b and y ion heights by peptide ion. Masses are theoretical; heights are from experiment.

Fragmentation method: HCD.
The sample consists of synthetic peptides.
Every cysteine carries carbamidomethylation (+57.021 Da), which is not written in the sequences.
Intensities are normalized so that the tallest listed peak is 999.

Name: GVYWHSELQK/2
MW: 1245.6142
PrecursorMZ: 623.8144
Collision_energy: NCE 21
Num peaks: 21
147.11 180 y1
157.10 60 b2
275.17 50 y2
320.16 230 b3
322.15 40 b5(2+)
371.20 40 y6(2+)
388.26 90 y3
464.24 250 y7(2+)
506.24 90 b4
517.30 40 y4
545.77 999 y8(2+)
550.76 50 b9(2+)
604.33 240 y5
643.30 160 b5
730.33 50 b6
741.39 470 y6
859.37 100 b7
927.47 270 y7
972.46 100 b8
1090.53 150 y8
1100.52 180 b9

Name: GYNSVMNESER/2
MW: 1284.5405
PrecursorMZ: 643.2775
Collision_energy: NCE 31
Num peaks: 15
175.12 100 y1
221.09 130 b2
304.16 30 y2
335.14 60 b3
391.19 120 y3
422.17 70 b4
476.21 70 y8(2+)
520.24 80 y4
521.24 20 b5
634.28 330 y5
765.32 999 y6
766.32 160 b7
864.39 300 y7
951.42 300 y8
1065.46 190 y9

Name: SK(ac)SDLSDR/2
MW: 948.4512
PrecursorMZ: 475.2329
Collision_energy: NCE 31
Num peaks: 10
175.12 100 y1
258.14 250 b2
290.15 20 y2
345.18 60 b3
377.18 80 y3
431.72 60 y7(2+)
460.20 10 b4
490.26 240 y4
605.29 170 y5
692.32 999 y6

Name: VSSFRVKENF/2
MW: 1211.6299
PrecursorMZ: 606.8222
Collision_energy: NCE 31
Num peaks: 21
166.09 250 y1
187.11 440 b2
280.13 410 y2
402.74 30 b7(2+)
409.17 90 y3
467.26 300 b8(2+)
470.26 40 y7(2+)
513.77 310 y8(2+)
524.28 799 b9(2+)
537.27 170 y4
557.29 999 y9(2+)
577.31 280 b5
636.34 70 y5
676.38 190 b6
792.44 110 y6
804.47 619 b7
933.52 529 b8
939.50 130 y7
1026.54 460 y8
1047.56 50 b9
1113.57 519 y9

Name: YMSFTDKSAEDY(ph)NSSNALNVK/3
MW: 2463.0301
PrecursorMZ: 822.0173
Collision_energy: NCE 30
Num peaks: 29
147.11 160 y1
246.18 150 y2
295.11 519 b2
360.22 360 y3
382.14 200 b3
473.31 220 y4
544.35 160 y5
638.26 20 b11(2+)
658.39 190 y6
745.42 350 y7
832.45 350 y8
860.38 120 y15(2+)
873.38 20 b7
917.90 100 y16(2+)
946.50 190 y9
960.41 120 b8
968.42 280 y17(2+)
996.37 20 b17(2+)
1031.45 70 b9
1041.95 180 y18(2+)
1085.47 999 y19(2+)
1150.99 160 y20(2+)
1160.49 60 b10
1189.52 110 y10
1275.52 40 b11
1304.55 100 y11
1433.59 40 y12
1504.63 40 y13
1591.66 80 y14

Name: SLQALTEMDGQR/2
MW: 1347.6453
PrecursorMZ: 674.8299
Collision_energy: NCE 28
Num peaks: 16
175.12 50 y1
201.12 210 b2
329.18 320 b3
360.20 220 y3
400.22 350 b4
418.68 10 y7(2+)
475.23 140 y4
513.30 100 b5
574.77 80 y10(2+)
606.27 240 y5
614.35 30 b6
735.31 340 y6
836.36 999 y7
949.44 490 y8
1020.48 649 y9
1148.54 140 y10

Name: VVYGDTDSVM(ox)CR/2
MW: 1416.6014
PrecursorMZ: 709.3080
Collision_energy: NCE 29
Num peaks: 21
175.12 70 y1
199.14 639 b2
335.15 110 y2
362.21 40 b3
392.16 20 y6(2+)
419.23 20 b4
442.68 20 y7(2+)
482.18 230 y3
500.20 20 y8(2+)
528.71 20 y9(2+)
534.26 10 b5
581.25 130 y4
610.24 509 y10(2+)
659.77 40 y11(2+)
668.29 400 y5
783.31 320 y6
884.36 400 y7
999.39 300 y8
1056.41 849 y9
1219.47 999 y10
1318.54 30 y11

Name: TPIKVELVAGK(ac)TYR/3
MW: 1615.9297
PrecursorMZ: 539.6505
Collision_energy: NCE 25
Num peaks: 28
175.12 20 y1
199.11 30 b2
305.17 60 y4(2+)
312.19 20 b3
333.68 130 y5(2+)
334.70 10 b6(2+)
338.18 60 y2
369.20 380 y6(2+)
391.24 190 b7(2+)
418.73 80 y7(2+)
439.23 200 y3
440.78 210 b8(2+)
476.30 100 b9(2+)
504.81 10 b10(2+)
539.80 40 y9(2+)
589.86 20 b11(2+)
609.34 120 y4
653.38 30 y11(2+)
666.36 729 y5
668.40 90 b6
709.92 80 y12(2+)
737.39 999 y6
758.45 50 y13(2+)
781.48 470 b7
836.46 110 y7
880.55 250 b8
951.59 50 b9
1008.61 10 b10

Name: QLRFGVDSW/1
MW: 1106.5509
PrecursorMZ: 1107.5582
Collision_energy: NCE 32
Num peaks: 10
205.10 20 y1
242.15 30 b2
398.25 90 b3
506.22 30 y4
545.32 20 b4
701.41 30 b6
710.31 20 y6
816.44 999 b7
866.42 30 y7
903.47 100 b8

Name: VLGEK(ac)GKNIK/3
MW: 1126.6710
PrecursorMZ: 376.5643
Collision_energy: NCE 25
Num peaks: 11
147.11 50 y1
213.16 50 b2
260.20 10 y2
365.23 110 y6(2+)
374.24 20 y3
429.76 40 y7(2+)
458.27 999 y8(2+)
514.81 639 y9(2+)
559.36 90 y5
729.46 60 y6
915.53 20 y8

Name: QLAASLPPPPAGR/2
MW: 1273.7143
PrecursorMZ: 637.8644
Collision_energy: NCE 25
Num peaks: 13
242.15 60 b2
313.19 50 b3
346.20 50 y7(2+)
384.22 40 b4
471.26 40 b5
497.28 10 y5
584.34 140 b6
594.34 50 y6
691.39 999 y7
804.47 50 y8
891.50 80 y9
962.54 60 y10
1033.58 70 y11